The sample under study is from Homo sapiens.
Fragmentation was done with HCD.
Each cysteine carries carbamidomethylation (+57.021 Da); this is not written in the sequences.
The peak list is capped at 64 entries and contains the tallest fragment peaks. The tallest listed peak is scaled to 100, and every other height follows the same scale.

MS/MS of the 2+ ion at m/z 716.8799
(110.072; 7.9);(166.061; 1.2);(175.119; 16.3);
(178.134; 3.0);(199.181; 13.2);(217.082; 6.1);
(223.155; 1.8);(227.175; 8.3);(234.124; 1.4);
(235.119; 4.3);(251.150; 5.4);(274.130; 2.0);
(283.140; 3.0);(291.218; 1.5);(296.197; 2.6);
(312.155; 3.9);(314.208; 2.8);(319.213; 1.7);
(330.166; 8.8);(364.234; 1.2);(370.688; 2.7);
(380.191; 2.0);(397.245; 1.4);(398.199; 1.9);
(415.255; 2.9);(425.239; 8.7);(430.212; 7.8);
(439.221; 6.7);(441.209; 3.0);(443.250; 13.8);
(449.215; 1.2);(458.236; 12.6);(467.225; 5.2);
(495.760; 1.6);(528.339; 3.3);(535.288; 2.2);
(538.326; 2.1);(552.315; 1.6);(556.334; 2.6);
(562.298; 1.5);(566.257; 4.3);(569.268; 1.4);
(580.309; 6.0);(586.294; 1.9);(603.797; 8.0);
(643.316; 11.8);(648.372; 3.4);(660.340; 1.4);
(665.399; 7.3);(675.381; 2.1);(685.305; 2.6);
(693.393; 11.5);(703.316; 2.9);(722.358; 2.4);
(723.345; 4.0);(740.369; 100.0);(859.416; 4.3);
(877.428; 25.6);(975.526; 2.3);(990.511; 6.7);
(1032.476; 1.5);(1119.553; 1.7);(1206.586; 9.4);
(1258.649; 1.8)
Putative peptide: LISEIHPGQPADR, very high
Modified residues: none; Elemental formula: C62H101N19O20; Calculated monoisotopic mass: 1431.7470 Da; Matched intensity: 91%; Backbone bonds with an ion: 10 of 12; Species: Homo sapiens; Precursor neutral mass: 1431.745 Da
Fragment annotation: 110.072 (H immonium), 175.119 (y1), 199.181 (a2), 217.082 (internal-SE), 223.155 (internal-IH-CO), 227.175 (b2), 235.119 (internal-HP), 251.150 (internal-IH), 283.140 (internal-PGQ), 296.197 (b3-H2O), 312.155 (internal-ISE-H2O), 314.208 (b3), 330.166 (internal-ISE), 370.688 (y7++), 380.191 (internal-EIH), 415.255 (a4), 425.239 (b4-H2O), 430.212 (y8-H2O++), 439.221 (y8++), 441.209 (y4-NH3), 443.250 (b4), 458.236 (y4), 467.225 (internal-SEIH), 495.760 (y9++), 528.339 (a5), 538.326 (b5-H2O), 556.334 (b5), 566.257 (internal-PGQPAD), 569.268 (y5-NH3), 586.294 (y5), 603.797 (y11++), 643.316 (y6), 660.340 (y12++), 665.399 (a6), 675.381 (b6-H2O), 693.393 (b6), 722.358 (y7-H2O), 723.345 (y7-NH3), 740.369 (y7), 859.416 (y8-H2O), 877.428 (y8), 975.526 (b9), 990.511 (y9), 1119.553 (y10), 1206.586 (y11), 1258.649 (b12)